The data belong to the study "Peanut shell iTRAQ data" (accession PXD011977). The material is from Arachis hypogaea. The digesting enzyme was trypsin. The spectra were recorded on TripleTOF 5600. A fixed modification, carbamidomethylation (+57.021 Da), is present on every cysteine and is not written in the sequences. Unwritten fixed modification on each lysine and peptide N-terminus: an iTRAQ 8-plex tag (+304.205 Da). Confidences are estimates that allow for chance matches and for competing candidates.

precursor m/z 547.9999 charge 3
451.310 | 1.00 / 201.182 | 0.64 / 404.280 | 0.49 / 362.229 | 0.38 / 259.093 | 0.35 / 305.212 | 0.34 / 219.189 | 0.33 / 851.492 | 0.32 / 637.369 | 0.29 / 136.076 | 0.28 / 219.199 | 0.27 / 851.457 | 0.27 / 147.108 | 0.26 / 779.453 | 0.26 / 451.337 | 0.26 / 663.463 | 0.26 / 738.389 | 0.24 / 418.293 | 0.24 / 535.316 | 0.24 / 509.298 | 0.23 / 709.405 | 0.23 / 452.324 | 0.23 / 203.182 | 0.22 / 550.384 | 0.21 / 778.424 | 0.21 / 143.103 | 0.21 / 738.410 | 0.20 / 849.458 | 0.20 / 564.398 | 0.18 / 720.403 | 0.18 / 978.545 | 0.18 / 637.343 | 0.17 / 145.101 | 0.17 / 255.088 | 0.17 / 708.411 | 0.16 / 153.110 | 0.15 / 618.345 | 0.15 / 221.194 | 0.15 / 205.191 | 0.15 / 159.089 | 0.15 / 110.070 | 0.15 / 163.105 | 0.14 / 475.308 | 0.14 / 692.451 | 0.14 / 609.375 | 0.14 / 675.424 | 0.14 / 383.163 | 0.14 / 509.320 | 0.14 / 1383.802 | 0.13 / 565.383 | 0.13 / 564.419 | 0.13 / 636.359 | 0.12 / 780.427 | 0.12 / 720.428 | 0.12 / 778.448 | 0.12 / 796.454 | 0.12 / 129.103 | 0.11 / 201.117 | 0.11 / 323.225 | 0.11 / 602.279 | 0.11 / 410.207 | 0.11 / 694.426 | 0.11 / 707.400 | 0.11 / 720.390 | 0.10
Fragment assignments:
cleaved tag 305.212
b1+ 362.229
y1+ 451.310
b2+ 509.298
y2+ 564.398
a3+ 609.375
b3+ 637.369
y3-NH3+ 675.424
y3+ 692.451
b4-H2O+ 720.403
b4+ 738.410
b5+ 851.492
Plausible peptides:
#1 GFQTLVQLK (high)
Mods: only the fixed ones
Calculated monoisotopic mass: 1641.0075 Da
Precursor mass error: -18.0 ppm
Backbone bonds with an ion: 8 of 8
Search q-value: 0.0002
Protein's organism: Arachis hypogaea
Order not fixed by the main ion series: none